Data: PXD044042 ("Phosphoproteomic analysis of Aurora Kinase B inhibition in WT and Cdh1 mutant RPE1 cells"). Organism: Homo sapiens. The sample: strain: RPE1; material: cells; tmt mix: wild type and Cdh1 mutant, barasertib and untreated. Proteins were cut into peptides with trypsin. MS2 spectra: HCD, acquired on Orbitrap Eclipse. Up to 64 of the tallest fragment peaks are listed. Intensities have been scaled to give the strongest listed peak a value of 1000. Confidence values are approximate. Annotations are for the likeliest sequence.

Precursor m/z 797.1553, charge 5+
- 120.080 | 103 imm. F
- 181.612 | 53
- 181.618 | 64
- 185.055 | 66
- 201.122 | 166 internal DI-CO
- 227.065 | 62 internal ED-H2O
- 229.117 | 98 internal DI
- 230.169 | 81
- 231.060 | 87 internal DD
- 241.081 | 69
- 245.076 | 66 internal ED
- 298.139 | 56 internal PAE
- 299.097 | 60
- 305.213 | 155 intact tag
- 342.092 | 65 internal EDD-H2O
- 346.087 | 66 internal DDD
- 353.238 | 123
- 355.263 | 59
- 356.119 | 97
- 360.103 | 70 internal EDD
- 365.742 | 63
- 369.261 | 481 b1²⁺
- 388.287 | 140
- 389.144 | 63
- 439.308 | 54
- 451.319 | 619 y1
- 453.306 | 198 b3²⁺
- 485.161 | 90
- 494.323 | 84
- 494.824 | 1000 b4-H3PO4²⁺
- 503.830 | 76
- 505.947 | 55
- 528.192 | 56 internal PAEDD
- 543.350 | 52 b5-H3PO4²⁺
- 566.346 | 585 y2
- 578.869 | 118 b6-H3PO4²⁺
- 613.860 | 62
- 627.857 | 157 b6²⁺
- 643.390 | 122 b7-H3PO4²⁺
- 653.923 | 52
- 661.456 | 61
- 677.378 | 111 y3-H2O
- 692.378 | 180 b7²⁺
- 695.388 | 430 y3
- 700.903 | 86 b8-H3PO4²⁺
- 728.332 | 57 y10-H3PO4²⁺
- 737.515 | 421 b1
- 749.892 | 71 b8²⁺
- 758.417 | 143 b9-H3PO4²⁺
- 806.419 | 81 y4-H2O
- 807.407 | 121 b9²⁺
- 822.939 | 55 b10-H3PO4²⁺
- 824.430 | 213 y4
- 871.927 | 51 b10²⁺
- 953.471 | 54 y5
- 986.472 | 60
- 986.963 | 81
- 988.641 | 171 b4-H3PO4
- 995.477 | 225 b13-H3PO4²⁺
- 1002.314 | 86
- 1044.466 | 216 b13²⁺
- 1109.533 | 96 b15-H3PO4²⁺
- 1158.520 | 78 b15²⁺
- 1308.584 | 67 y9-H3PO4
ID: [TMTpro]-K[TMTpro]PAT[Phospho]PAEDDEDDDIDLFGS[Phospho]DNEEEDK[TMTpro] - very strong
Calculated monoisotopic mass: 3980.7435 Da
Error: -0.8 ppm
Share of listed intensity explained: 81%
Bond coverage: 14 of 25
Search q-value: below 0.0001
Neutral mass: 3980.740 Da